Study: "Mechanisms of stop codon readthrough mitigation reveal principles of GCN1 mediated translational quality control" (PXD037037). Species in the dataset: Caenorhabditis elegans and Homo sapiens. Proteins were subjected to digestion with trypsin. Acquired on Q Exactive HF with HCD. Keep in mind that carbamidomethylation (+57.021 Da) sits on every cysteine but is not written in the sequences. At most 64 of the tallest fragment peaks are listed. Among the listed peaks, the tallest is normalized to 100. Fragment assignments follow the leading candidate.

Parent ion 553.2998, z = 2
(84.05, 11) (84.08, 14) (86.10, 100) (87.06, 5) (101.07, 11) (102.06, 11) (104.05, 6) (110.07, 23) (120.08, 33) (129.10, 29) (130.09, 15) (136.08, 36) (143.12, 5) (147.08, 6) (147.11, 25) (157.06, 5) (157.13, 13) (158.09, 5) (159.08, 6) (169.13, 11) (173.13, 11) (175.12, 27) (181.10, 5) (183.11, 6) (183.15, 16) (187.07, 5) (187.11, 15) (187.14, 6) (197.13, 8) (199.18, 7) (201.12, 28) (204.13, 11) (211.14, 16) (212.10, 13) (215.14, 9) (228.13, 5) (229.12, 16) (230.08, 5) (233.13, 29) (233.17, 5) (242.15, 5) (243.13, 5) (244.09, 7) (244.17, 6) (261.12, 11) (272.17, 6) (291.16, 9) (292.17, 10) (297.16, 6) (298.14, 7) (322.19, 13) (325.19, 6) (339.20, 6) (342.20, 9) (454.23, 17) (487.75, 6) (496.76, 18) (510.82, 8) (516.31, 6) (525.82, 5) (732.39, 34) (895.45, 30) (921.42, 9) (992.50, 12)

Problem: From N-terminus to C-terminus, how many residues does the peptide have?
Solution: Length: 9 residues.

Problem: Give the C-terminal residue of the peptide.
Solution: R, that is, arginine.

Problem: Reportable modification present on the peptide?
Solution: Nope.

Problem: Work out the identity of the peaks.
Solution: 175.12 y1 +R; 516.31 y4 +VIE; 732.39 y6 +SE; 895.45 y7 +Y; 992.50 y8 +P; 496.76 y8^2; 211.14 b2 +IP; 158.09 y1-17; 487.75 y8-18^2; 183.15 a2; 342.20 int. EVI; 84.05 imm. E-18; 86.10 imm. L/I; 102.06 imm. E; 136.08 imm. Y

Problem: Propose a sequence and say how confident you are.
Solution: IPYSEVIER (confidence 0.99)